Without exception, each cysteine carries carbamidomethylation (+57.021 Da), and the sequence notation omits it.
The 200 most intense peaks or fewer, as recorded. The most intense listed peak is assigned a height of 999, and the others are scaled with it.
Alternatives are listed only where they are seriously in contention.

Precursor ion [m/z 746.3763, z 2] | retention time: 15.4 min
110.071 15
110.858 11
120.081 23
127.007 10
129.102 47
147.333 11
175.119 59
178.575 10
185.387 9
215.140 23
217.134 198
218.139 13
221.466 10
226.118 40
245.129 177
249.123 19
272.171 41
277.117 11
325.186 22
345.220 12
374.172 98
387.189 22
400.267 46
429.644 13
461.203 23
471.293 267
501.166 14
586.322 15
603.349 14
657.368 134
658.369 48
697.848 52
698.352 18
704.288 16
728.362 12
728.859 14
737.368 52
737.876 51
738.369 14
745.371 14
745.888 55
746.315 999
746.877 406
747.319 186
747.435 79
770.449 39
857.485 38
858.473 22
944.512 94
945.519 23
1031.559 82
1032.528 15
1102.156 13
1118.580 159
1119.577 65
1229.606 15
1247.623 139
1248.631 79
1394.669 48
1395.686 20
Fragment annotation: 175.12 is y1; 272.17 is y2; 400.27 is y3; 657.37 is y6; 770.45 is y7; 857.49 is y8; 944.51 is y9; 1118.58 is y11; 1247.62 is y12; 697.85 is y13++; 245.13 is b2; 374.17 is b3; 461.20 is b4; 1229.61 is y12-H2O; 704.29 is b7-H2O; 217.13 is a2; 737.37 is precursor-H2O++; 249.12 is FE-CO internal; 277.12 is FE internal; 120.08 is F immonium; 218.14 is a2 isotope; 658.37 is y6 isotope; 698.35 is y13++ isotope; 737.88 is precursor-H2O++ isotope; 945.52 is y9 isotope; 1119.58 is y11 isotope; 1248.63 is y12 isotope
Peptide matches: {"PFESSSSIGAEKPR": "confident"}
Molecular formula: C64H102N18O23
Calculated mass: 1490.7365 Da
Mass error: +1.0 ppm
Intensity explained: 40%
Protein match: Pericentriolar material 1 protein (PCM1, Q15154)
Location: 1182-1195
Organism: Homo sapiens
Residues whose order the peaks leave open: G9-E11

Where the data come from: Species sampled: Homo sapiens. Sample conditions: run type: fraction series; strain: Hep3B; material: cells; health: hepatocellular carcinoma; method: Q Exactive, data-dependent LC-MS/MS; fraction: fraction 3. The peptide ions were fragmented by HCD.